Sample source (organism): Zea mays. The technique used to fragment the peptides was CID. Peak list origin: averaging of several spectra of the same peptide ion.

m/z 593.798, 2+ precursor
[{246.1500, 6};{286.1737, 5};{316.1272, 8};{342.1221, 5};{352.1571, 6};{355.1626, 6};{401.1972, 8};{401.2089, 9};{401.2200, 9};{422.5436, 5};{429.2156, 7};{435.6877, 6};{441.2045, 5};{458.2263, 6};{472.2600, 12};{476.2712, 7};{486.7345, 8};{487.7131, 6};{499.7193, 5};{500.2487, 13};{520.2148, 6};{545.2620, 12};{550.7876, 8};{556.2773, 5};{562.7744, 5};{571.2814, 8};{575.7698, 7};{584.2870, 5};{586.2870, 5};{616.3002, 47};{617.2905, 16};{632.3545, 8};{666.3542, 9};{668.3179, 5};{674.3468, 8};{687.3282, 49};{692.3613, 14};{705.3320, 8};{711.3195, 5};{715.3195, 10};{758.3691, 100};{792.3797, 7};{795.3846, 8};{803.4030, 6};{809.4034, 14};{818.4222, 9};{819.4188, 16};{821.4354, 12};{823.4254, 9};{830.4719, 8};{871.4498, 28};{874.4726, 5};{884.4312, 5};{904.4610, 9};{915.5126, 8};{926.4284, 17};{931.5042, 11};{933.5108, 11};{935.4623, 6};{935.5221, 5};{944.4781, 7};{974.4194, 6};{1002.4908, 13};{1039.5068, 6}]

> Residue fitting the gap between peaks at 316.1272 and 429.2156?
The two peaks differ by 113.0884; this matches leucine or isoleucine (L/I), residue mass 113.0841.

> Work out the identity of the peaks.
246.1500: y2
316.1272: b3
401.2200: a4
429.2156: b4
441.2045: y4-17
458.2263: y4
500.2487: b5
545.2620: y5
571.2814: b6
616.3002: y6
687.3282: y7
758.3691: y8
871.4498: y9
1002.4908: y10

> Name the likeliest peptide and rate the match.
SPMLAAASPDAR 99%

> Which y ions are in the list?
y2, y4, y5, y6, y7, y8, y9 and y10.

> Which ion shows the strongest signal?
m/z 758.3691 represents y8, namely the last 8 residues (AAASPDAR), charge 1+.